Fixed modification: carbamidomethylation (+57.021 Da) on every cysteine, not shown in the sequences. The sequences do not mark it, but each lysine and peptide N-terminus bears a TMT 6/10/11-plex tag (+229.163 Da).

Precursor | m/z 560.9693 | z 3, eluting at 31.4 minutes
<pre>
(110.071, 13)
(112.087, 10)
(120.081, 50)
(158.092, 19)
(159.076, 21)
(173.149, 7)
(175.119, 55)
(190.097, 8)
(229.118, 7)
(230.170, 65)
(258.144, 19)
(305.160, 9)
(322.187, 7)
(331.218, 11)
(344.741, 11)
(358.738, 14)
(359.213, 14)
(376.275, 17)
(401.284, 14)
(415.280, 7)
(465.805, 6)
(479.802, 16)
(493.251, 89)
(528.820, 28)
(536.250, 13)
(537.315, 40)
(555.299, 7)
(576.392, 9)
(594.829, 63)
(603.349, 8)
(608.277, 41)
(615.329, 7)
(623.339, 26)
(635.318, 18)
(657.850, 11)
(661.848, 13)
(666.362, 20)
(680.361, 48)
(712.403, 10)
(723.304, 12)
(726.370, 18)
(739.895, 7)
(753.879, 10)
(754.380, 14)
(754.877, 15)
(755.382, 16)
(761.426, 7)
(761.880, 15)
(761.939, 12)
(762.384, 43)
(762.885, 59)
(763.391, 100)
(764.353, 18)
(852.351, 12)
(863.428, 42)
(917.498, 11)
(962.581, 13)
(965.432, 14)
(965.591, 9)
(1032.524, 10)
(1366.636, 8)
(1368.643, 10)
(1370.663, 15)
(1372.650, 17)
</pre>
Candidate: EKIEDN[Deamidated]GNFR
Estimated confidence: 99%
Formula: C67[13C]8H119N17[15N]2O24
Calculated mass: 1679.8884 Da
Matched intensity: 47%
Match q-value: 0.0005
Measured neutral mass: 1679.886 Da
Order not shown by the fragments: none
Interpreted peaks:
| m/z | ion |
|---|---|
| 175.119 | y1 |
| 322.187 | y2 |
| 493.251 | y4 |
| 608.277 | y5 |
| 723.304 | y6 |
| 852.351 | y7 |
| 965.432 | y8 |
| 661.848 | y9²⁺ |
| 359.213 | b1 |
| 358.738 | b2²⁺ |
| 415.280 | b3²⁺ |
| 479.802 | b4²⁺ |
| 537.315 | b5²⁺ |
| 594.829 | b6²⁺ |
| 623.339 | b7²⁺ |
| 680.361 | b8²⁺ |
| 158.092 | y1-NH3 |
| 305.160 | y2-NH3 |
| 331.218 | a1 |
| 555.299 | precursor-NH3³⁺ |
| 112.087 | R-NH3 immonium |
| 120.081 | F immonium |
| 230.170 | whole tag |

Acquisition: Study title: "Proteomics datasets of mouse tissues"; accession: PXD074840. The sample comes from Mus musculus. Experimental condition: strain: C57BL/6N; sex: male and female mixed in TMT set. Proteolysis: trypsin. Acquisition details: instrument Orbitrap Exploris 240, fragmentation HCD.